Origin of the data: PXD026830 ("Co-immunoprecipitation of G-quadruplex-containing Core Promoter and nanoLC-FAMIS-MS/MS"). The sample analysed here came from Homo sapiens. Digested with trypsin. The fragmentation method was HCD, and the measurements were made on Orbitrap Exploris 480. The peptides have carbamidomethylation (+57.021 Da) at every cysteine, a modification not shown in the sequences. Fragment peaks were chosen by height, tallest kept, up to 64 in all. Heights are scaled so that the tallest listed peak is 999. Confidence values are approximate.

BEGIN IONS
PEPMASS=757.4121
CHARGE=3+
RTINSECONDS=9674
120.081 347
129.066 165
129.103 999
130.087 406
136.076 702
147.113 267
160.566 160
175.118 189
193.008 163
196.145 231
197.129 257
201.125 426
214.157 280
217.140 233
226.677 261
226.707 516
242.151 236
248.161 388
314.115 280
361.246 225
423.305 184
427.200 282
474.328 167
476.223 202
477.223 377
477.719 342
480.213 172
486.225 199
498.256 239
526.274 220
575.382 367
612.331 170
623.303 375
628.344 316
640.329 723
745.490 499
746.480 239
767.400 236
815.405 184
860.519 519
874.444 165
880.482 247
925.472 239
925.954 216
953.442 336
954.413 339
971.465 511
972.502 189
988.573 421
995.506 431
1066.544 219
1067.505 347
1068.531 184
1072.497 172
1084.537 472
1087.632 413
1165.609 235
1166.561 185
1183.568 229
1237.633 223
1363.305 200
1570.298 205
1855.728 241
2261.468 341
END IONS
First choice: QLNHFW(ox)EIVVQDGITLITK (0.75)
Measured neutral mass: 2269.214 Da
Fragment annotation: 147.113 = y1 +K | 248.161 = y2 +T | 361.246 = y3 +I | 474.328 = y4 +L | 575.382 = y5 +T | 745.490 = y7 +GI | 860.519 = y8 +D | 988.573 = y9 +Q | 1087.632 = y10 +V | 242.151 = b2 +QL | 640.329 = b5 +NHF | 486.225 = b7^2 +W(ox)E | 1084.537 = b8 +I | 1183.568 = b9 +V | 129.103 = y1-18 | 130.087 = y1-17 | 880.482 = y15-18^2 | 476.223 = b4-17 | 623.303 = b5-17 | 953.442 = b7-18 | 954.413 = b7-17 | 477.223 = b7-18^2 | 1067.505 = b8-17 | 1166.561 = b9-17 | 214.157 = a2 | 612.331 = a5 | 120.081 = F immonium